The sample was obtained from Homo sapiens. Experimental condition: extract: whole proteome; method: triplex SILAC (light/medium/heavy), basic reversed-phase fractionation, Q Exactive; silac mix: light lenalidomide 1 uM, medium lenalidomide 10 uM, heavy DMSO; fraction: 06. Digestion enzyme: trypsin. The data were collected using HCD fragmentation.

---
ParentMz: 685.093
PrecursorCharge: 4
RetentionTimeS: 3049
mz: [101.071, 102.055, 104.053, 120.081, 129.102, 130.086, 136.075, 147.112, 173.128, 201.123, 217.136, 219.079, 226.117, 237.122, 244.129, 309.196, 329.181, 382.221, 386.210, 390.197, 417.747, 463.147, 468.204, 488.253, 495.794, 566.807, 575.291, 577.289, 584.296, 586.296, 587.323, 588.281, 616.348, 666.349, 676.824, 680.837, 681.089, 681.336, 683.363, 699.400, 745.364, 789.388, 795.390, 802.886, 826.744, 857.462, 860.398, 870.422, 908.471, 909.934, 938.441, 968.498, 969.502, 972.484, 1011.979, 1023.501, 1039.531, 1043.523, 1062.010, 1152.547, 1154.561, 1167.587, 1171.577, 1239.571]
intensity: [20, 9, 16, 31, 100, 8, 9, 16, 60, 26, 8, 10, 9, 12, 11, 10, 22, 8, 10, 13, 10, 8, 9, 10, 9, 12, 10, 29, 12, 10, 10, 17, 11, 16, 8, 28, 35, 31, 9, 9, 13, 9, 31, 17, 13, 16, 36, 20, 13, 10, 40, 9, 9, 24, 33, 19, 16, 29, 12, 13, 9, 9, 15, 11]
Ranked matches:
#1 KMIDKVFGVDDNQDYNRPVINEK (confidence 99%)
PTMs: none | Theoretical neutral mass: 2736.3541 Da | Intensity explained: 48% | Bonds covered: 14 of 22 | From protein: Centrosomal protein of 170 kDa (CEP170, Q5SW79) | Protein positions: 518-540 | Taxon: Homo sapiens | Order taken from the database: I3-D4, N12-D14, Y15-R17, P18-I20, N21-E22
Ions assigned: 101.07 is imm Q | 102.06 is imm E | 104.05 is imm M | 120.08 is imm F | 129.10 is y_1-H2O | 130.09 is y_1-NH3 | 136.08 is imm Y | 147.11 is y_1 | 390.20 is y_3 | 488.25 is b_4 | 566.81 is y_9++ | 616.35 is b_5 | 680.84 is parent-NH3++++ | 681.09 is parent-NH3++++ iso1 | 681.34 is parent-NH3++++ iso2 | 699.40 is y_6 | 745.36 is y_12++ | 802.89 is y_13++ | 826.74 is y_21+++ | 860.40 is y_14++ | 870.42 is y_22+++ | 909.93 is y_15++ | 938.44 is y_16++ | 1011.98 is y_17++